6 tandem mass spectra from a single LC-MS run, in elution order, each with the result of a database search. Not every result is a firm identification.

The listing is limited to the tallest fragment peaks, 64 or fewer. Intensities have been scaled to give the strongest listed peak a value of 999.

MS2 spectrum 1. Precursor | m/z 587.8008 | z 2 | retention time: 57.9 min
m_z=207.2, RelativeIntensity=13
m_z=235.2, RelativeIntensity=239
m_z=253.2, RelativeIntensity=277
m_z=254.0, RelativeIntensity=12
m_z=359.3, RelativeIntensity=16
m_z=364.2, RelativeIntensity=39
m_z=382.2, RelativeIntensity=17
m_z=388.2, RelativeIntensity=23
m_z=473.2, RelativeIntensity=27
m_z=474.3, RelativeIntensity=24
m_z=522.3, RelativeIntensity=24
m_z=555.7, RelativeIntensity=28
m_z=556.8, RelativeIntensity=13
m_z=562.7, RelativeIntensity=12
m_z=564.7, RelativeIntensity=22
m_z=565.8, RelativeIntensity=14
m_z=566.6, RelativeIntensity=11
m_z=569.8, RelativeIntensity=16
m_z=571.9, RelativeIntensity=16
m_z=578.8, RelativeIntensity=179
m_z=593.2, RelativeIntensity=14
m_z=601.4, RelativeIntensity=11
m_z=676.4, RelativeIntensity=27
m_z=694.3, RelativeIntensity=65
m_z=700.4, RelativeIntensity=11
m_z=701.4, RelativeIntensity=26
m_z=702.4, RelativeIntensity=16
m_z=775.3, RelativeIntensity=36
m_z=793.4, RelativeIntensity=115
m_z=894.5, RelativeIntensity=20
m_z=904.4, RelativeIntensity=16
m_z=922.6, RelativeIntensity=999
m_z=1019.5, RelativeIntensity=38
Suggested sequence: (tmt)-EYATVEPH (99%)
Fragment assignments: [(922.6, "b6"), (253.2, "y2"), (235.2, "y2-H2O"), (578.8, "precursor-H2O(2+)"), (793.4, "b5"), (694.3, "b4"), (364.2, "y3-H2O"), (1019.5, "b7"), (775.3, "b5-H2O"), (676.4, "b4-H2O"), (522.3, "b2"), (894.5, "a6"), (382.2, "y3"), (359.3, "b1")]

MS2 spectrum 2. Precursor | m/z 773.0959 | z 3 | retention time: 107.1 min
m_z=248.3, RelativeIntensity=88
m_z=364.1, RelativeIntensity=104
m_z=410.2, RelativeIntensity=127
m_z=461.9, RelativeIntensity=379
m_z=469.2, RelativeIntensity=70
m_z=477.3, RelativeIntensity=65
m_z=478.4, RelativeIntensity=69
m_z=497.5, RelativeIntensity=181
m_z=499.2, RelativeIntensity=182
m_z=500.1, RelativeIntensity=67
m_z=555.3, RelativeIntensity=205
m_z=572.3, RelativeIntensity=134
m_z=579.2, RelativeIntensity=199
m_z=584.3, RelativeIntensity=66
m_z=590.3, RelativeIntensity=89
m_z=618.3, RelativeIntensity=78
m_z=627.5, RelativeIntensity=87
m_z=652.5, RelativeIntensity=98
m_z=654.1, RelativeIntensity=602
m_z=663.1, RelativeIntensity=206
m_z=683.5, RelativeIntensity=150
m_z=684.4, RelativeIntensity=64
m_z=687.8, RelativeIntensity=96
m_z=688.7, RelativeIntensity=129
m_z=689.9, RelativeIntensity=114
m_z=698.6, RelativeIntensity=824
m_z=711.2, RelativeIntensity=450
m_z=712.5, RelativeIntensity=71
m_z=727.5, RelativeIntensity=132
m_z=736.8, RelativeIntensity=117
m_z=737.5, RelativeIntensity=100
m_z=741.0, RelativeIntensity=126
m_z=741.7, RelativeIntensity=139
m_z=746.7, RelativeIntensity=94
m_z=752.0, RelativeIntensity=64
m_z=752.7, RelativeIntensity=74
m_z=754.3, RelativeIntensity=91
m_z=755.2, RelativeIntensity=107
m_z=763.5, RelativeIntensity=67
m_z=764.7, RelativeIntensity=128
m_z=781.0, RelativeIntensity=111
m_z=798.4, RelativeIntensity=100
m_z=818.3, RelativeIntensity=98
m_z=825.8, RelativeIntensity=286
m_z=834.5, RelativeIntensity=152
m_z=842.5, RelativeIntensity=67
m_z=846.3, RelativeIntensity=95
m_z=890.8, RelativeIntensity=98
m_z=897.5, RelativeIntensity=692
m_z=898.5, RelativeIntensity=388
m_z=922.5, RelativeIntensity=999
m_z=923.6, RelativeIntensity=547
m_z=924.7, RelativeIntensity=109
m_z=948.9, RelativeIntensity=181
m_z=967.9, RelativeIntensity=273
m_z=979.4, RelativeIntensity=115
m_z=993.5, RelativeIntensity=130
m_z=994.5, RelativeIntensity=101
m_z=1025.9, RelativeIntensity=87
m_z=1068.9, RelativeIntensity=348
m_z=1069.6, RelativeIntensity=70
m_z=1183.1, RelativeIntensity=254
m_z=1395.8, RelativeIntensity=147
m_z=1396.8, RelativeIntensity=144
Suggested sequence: (tmt)-TLGAPEVPDGSAAPAAQPVALR (90%)
Fragment assignments: [(922.5, "y9"), (698.6, "b13(2+)"), (897.5, "b7"), (654.1, "b12-H2O(2+)"), (923.6, "y9+i"), (711.2, "y15(2+)"), (898.5, "b7+i"), (461.9, "y9(2+)"), (663.1, "b12(2+)"), (555.3, "y5"), (497.5, "y10(2+)"), (683.5, "y6"), (1395.8, "b13"), (1396.8, "b13+i"), (572.3, "b4"), (993.5, "y10"), (798.4, "b6"), (818.3, "b16(2+)"), (754.3, "y7"), (627.5, "b11(2+)"), (618.3, "b11-H2O(2+)"), (684.4, "y6+i")]

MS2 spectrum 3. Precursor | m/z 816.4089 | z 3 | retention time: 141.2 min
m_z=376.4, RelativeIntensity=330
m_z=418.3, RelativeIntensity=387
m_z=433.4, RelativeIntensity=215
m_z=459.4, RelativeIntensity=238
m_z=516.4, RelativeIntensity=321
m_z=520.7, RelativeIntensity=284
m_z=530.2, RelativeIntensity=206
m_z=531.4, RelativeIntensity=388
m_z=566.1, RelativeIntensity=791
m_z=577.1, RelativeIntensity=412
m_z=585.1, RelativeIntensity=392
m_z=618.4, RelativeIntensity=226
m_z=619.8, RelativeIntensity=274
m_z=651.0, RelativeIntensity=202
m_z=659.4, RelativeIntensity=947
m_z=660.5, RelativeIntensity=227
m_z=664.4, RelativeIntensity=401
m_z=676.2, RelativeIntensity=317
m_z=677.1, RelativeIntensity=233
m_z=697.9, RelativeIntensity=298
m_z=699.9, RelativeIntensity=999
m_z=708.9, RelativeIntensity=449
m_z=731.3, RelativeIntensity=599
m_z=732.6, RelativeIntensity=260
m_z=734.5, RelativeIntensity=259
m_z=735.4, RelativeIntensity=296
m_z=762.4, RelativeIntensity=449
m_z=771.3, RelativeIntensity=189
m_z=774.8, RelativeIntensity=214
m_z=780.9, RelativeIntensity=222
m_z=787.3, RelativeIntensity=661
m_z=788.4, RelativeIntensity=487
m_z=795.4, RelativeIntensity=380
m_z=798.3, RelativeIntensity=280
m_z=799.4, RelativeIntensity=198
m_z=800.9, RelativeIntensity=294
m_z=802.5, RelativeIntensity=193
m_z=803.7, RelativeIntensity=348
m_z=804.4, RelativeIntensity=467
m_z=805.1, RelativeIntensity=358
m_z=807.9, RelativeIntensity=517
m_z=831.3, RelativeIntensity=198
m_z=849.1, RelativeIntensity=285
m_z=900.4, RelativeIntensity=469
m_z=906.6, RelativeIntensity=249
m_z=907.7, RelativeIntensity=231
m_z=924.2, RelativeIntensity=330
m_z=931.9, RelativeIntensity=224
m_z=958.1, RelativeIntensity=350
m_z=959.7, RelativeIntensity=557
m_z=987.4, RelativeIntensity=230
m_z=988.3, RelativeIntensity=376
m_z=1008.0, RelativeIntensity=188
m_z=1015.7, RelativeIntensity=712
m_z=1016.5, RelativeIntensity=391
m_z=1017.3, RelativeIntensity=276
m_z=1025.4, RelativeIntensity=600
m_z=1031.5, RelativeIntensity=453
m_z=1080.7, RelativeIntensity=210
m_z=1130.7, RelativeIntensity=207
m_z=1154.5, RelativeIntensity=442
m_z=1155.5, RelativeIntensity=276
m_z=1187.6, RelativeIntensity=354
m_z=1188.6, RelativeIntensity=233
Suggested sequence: VDALGESTDVTVGTAMLQQLENR (90%)
Fragment assignments: [(659.4, "y5"), (1015.7, "b20(2+)"), (787.3, "y6"), (1025.4, "y19(2+)"), (731.3, "y13(2+)"), (900.4, "y7"), (1031.5, "y8"), (708.9, "b15(2+)"), (664.4, "b14-H2O(2+)"), (531.4, "y4"), (418.3, "y3"), (1187.6, "b12"), (1188.6, "b12+i"), (987.4, "b10"), (660.5, "y5+i"), (931.9, "y17(2+)"), (774.8, "b16(2+)"), (831.3, "b17(2+)")]

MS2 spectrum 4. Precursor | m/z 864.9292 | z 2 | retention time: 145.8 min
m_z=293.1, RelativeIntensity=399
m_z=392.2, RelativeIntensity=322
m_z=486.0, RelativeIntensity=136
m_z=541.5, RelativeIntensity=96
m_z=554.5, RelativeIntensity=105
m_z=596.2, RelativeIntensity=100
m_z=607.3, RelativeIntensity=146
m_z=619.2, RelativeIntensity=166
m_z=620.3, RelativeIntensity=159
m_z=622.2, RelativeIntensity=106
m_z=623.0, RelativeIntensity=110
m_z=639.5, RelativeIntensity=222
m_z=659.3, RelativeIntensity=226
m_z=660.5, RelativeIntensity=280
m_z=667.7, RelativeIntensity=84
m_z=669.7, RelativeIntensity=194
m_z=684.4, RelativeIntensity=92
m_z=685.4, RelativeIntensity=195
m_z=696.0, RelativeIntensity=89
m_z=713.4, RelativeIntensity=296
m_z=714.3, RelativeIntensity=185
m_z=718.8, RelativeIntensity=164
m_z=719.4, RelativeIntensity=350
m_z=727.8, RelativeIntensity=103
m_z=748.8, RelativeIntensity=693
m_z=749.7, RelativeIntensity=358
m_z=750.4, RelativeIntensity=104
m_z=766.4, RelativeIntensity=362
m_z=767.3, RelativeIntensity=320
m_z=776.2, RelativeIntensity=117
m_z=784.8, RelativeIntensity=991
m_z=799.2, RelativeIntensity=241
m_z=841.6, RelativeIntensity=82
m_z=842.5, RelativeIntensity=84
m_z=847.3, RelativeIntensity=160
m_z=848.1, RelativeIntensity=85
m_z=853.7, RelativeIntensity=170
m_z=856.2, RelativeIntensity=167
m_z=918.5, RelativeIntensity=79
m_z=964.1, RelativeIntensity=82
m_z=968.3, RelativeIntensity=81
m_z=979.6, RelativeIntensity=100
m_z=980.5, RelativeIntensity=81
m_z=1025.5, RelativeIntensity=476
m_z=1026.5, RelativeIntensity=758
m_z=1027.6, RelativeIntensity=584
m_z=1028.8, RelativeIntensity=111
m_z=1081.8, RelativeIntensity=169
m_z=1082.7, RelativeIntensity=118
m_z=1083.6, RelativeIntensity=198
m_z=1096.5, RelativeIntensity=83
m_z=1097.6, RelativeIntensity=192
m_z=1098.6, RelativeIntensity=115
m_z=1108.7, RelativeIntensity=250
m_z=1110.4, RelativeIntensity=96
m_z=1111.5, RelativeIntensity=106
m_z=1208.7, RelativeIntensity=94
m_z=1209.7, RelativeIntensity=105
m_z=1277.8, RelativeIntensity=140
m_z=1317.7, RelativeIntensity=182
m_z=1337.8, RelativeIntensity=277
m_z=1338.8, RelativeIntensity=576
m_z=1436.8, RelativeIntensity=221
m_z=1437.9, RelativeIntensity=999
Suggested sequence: (tmt)-FELFVNQTEVC(cam)N (99%)
Fragment assignments: [(293.1, "y2"), (766.4, "b4"), (392.2, "y3"), (1337.8, "b9"), (1436.8, "b10"), (856.2, "precursor-H2O(2+)"), (619.2, "b3"), (847.3, "y7-NH3 or b5-H2O"), (622.2, "y5"), (750.4, "y6"), (979.6, "b6"), (1110.4, "y9"), (1208.7, "b8")]

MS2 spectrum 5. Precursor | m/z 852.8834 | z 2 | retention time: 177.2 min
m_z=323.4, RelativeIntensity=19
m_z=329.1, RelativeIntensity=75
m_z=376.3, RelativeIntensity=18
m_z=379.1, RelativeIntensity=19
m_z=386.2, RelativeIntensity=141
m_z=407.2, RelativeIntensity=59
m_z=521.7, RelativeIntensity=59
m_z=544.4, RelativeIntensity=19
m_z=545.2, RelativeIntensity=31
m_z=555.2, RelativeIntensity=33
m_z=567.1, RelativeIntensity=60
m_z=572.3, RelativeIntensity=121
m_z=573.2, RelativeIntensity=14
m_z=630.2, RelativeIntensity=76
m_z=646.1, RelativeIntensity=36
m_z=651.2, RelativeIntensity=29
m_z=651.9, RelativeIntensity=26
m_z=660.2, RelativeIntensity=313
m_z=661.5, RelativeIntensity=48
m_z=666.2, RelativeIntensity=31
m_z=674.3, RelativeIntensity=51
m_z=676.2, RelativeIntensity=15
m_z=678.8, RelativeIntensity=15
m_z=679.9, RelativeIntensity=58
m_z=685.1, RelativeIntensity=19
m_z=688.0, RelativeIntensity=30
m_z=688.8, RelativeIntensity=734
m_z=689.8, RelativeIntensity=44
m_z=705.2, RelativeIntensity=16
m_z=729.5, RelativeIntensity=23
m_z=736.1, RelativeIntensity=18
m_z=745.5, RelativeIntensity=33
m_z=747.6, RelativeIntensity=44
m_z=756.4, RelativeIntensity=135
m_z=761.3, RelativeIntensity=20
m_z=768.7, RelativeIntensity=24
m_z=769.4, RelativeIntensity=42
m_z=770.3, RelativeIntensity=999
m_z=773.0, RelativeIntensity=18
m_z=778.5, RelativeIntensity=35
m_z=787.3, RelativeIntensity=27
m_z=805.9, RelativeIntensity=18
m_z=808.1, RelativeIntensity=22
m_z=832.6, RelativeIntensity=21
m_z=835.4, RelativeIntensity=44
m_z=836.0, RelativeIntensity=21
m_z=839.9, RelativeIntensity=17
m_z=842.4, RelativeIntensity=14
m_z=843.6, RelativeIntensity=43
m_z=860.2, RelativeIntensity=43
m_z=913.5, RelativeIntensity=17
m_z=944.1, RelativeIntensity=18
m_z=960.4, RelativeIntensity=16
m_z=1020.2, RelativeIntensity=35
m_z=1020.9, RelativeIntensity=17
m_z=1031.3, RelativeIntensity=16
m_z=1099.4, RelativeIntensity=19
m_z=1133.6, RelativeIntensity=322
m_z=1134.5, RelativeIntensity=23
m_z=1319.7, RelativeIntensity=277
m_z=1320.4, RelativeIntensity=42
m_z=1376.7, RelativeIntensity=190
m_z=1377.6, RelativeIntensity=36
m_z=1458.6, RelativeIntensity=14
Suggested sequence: (tmt)-EWEADC(cam)LWGYF (99%)
Fragment assignments: [(1133.6, "b7"), (1319.7, "b8"), (1376.7, "b9"), (386.2, "y3"), (572.3, "y4"), (329.1, "y2"), (674.3, "b3"), (860.2, "b5"), (1377.6, "b9+i"), (745.5, "b4"), (545.2, "b2"), (1134.5, "b7+i"), (573.2, "y4+i")]

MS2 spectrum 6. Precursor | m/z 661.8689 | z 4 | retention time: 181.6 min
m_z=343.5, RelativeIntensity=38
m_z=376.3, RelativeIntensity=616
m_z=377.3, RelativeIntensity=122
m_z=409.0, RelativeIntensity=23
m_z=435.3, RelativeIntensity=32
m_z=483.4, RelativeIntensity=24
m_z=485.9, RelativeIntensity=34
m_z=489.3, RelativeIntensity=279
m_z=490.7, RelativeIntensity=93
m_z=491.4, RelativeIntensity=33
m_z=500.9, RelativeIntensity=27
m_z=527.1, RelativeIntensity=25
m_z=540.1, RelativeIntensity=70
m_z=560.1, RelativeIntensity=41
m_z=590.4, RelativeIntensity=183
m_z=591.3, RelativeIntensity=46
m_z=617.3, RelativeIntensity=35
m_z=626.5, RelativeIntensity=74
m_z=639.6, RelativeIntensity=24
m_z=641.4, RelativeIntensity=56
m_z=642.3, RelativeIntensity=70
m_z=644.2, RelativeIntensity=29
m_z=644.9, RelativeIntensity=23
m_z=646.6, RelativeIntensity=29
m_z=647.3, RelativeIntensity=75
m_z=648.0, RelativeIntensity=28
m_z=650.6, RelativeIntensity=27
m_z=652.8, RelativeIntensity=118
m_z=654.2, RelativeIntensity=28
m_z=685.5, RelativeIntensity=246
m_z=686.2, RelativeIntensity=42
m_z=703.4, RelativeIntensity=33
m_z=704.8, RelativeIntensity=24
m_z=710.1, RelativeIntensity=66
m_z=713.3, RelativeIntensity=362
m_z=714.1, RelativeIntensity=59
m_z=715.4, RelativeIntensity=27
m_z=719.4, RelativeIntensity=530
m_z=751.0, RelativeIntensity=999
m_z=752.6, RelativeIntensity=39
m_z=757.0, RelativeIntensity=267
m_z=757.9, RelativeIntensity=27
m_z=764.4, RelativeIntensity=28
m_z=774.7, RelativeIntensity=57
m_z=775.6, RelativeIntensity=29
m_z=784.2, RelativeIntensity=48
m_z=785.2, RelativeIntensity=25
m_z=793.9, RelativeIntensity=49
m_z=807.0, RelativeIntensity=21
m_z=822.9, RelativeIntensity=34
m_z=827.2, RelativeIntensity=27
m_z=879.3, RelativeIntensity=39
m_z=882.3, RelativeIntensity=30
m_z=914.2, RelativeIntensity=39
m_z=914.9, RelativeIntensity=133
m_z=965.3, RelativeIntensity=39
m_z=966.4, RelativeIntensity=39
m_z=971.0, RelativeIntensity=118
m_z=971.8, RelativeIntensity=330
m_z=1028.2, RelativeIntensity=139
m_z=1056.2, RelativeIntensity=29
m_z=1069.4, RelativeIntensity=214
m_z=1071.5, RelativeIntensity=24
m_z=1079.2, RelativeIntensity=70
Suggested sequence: (tmt)-FNPDM(ox)DIEDAIHIAILTLK(tmt) via the M+1 peak (80%) / (tmt)-FN(deam)PDM(ox)DIEDAIHIAILTLK(tmt) (20%)
Either deamidation, or the instrument picked a heavier isotope.
Fragment assignments, assuming the first: [(376.3, "y1"), (719.4, "y11(2+)"), (489.3, "y2"), (685.5, "y4-H2O or b4-H2O"), (1069.4, "b17-H2O(2+) or b17-NH3(2+)"), (590.4, "y3"), (652.8, "b9-H2O(2+) or y10-H2O(2+)"), (971.0, "b15(2+) or y15(2+)"), (591.3, "y3+i"), (965.3, "b6")]

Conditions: The sample comes from Paratrimastix pyriformis. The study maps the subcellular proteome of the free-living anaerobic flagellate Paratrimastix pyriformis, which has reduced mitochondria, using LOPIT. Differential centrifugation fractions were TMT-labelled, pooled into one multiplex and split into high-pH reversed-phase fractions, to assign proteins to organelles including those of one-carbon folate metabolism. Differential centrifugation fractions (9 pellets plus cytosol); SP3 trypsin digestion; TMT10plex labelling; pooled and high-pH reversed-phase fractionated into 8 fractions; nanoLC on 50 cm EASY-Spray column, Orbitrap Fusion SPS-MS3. Sample details: material: cells; tmt channels: differential centrifugation subcellular fractions (LOPIT). The proteins had been digested by trypsin. MS2 spectra: CID, acquired on Orbitrap Fusion. MS2 resolution: low (0.5 m/z tolerance).